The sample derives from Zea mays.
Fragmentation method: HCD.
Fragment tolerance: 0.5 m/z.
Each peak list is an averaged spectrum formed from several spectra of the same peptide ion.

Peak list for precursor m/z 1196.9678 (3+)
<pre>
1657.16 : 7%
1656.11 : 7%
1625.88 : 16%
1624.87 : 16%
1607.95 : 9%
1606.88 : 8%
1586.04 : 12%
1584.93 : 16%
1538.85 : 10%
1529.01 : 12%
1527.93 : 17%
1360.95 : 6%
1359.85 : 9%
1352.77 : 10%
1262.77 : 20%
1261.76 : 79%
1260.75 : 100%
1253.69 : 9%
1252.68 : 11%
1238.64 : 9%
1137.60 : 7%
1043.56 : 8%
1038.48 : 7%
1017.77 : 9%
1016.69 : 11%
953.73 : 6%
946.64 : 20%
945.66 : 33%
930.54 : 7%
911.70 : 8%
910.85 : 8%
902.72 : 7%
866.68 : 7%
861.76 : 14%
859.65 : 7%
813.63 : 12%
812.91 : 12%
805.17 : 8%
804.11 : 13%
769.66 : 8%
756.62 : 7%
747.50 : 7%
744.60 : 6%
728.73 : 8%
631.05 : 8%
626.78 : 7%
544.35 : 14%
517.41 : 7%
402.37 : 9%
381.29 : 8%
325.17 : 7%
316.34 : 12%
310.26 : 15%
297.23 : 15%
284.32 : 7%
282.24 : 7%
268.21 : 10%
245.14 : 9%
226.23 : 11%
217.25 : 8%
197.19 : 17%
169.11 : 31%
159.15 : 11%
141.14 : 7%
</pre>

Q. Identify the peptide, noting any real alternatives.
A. LPAVYQGHGDVDVWSPVLAGPAVPFAPFLADALAK
Conf.: 99%

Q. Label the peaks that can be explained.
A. 159.15 [imm. W], 282.24 [b3], 381.29 [b4], 402.37 [y4], 517.41 [y5], 544.35 [b5], 626.78 [b12²⁺], 631.05 [y12²⁺], 769.66 [b14²⁺], 812.91 [b15²⁺], 861.76 [b16²⁺], 866.68 [b8], 910.85 [b17²⁺], 945.66 [y9], 946.64 [y9 M+1], 1016.69 [y10], 1038.48 [b10], 1137.60 [b11], 1252.68 [b12], 1253.69 [b12 M+1], 1260.75 [y12], 1261.76 [y12 M+1], 1359.85 [y13], 1360.95 [y13 M+1], 1527.93 [y15], 1529.01 [y15 M+1], 1584.93 [y16], 1586.04 [y16 M+1], 1606.88 [b15-H2O], 1624.87 [b15], 1625.88 [b15 M+1], 1656.11 [y17], 1657.16 [y17 M+1]